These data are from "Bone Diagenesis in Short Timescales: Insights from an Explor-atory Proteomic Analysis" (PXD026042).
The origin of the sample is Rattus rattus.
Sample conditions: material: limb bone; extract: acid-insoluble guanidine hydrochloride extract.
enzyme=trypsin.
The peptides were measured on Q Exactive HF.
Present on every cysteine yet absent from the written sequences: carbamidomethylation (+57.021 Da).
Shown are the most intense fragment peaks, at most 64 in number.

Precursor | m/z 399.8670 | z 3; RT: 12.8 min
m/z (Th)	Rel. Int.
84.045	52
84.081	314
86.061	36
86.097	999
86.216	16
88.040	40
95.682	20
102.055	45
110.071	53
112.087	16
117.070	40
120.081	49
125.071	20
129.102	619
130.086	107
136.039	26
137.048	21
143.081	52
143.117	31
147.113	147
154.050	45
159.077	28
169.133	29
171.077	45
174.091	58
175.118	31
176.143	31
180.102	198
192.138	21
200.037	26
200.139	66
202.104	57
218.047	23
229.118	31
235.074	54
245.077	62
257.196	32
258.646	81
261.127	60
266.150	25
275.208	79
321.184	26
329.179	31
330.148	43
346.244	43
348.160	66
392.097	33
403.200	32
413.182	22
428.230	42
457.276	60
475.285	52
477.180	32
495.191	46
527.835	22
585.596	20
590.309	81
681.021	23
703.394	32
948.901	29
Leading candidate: IM[Oxidation]SM[Oxidation]IDEAKK
Conf.: 99%
Other contenders: none close
Elemental formula: C49H88N12O18S2; Monoisotopic mass: 1196.5781 Da; Error: +0.9 ppm; Explained intensity: 71%; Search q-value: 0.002; Precursor neutral mass: 1196.579 Da
Peak labels: 147.113 -> y1; 275.208 -> y2; 346.244 -> y3; 475.285 -> y4; 590.309 -> y5; 703.394 -> y6; 261.127 -> b2; 348.160 -> b3; 495.191 -> b4; 129.102 -> y1-H2O; 130.086 -> y1-NH3; 257.196 -> y2-H2O; 457.276 -> y4-H2O; 330.148 -> b3-H2O; 477.180 -> b4-H2O; 200.139 -> internal-AK; 229.118 -> internal-ID; 235.074 -> internal-M[Oxidation]S; 245.077 -> internal-DE; 329.179 -> internal-EAK; 84.045 -> immonium E-H2O; 84.081 -> immonium K-NH3; 86.097 -> immonium L/I; 88.040 -> immonium D; 102.055 -> immonium E